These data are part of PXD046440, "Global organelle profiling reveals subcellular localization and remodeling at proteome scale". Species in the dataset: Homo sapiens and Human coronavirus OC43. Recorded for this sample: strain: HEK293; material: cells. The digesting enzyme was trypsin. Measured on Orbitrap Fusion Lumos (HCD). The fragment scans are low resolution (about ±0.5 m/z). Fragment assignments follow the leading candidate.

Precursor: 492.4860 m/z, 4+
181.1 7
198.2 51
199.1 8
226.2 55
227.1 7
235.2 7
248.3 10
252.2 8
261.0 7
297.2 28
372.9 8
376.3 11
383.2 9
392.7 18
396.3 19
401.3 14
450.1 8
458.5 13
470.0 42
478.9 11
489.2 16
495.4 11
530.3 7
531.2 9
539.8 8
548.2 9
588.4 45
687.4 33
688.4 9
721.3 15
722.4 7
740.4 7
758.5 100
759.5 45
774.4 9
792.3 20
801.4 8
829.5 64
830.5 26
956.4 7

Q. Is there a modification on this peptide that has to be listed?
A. None to report.

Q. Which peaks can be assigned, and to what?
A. 252.2 is y4++, 372.9 is y7++, 801.4 is y8, 458.5 is y9++, 539.8 is y10++, 588.4 is y11++, 548.2 is b4, 792.3 is b6, 383.2 is b3-H2O, 530.3 is b4-H2O, 774.4 is b6-H2O, 401.3 is b3 or y8++

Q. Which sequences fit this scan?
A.
1) ERDFEDPYNGPGSSLRK | 0.99